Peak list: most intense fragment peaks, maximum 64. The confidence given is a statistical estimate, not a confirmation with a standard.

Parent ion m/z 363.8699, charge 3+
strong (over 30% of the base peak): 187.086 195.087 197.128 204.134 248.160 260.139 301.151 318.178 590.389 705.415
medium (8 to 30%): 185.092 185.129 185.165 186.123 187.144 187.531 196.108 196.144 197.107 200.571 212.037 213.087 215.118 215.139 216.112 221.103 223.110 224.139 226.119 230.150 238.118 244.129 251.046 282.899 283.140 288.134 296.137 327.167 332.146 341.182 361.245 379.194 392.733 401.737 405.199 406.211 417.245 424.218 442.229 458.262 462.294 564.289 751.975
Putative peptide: TWPDKTITK
Confidence: 99%
Could also be: none
Theoretical neutral mass: 1088.5866 Da
Error: +1.2 ppm
Intensity explained: 33%
Bonds covered: 6 of 8
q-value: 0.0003
Protein: 2-isopropylmalate synthase (leuA-2, Q8KAP9)
Species: Chlorobaculum tepidum
Precursor neutral mass: 1088.588 Da
Labelled peaks:
ion	m/z
a2	260.139
y2	248.160
y6	705.415
y5	590.389
internal-PDKT	442.229
y2-H2O	230.150
internal-DKTI	458.262
y4	462.294
y7 2+	401.737
internal-PDK	341.182
y3	361.245
b2	288.134
y7-H2O 2+	392.733

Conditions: The sample comes from Chlorobaculum tepidum TLS. The sample: material: whole cell lysate; time: 40 hours post incubation. The digestion used trypsin. Frag. method: HCD.